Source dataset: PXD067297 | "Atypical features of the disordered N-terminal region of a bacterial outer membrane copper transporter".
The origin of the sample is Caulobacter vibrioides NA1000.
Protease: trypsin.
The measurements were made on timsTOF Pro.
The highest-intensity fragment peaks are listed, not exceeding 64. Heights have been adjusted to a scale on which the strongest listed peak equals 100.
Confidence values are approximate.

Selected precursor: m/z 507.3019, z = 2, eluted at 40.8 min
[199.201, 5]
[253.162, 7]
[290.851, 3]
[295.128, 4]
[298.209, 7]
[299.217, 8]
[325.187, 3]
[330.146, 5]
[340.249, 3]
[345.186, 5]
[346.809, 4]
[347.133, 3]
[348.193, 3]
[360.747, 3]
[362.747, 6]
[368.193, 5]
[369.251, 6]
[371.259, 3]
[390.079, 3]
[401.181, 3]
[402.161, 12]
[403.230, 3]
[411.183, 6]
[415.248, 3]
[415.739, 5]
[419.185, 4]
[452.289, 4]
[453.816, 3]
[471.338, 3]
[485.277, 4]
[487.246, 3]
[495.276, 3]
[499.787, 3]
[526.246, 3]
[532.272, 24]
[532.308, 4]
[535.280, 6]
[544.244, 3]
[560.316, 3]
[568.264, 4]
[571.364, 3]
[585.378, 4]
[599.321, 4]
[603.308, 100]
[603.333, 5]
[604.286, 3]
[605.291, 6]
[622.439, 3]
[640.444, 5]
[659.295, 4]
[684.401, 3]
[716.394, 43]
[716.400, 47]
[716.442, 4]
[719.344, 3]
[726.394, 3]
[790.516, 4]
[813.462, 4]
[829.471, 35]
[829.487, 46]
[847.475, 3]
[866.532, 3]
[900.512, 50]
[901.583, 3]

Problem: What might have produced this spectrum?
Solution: LALLALRDE (99%)

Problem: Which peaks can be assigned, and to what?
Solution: y(3) (419.185), y(4) (532.272), y(5) (603.308), y(6) (716.394), y(7) (829.471), y(7)^2 (415.248), y(8) (900.512), b(3) (298.209), b(8) (866.532), y(3)-H2O (401.181), y(3)-NH3 (402.161), int(ALLA) (369.251)

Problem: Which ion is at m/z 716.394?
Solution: That's y(6) at m/z 716.394, in other words the last 6 residues (LALRDE), charge 1+.

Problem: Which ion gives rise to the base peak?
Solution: m/z 603.308 corresponds to y(5), i.e. the last 5 residues (ALRDE), charge 1+.

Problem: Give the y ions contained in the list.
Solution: y3, y4, y5, y6, y7 and y8.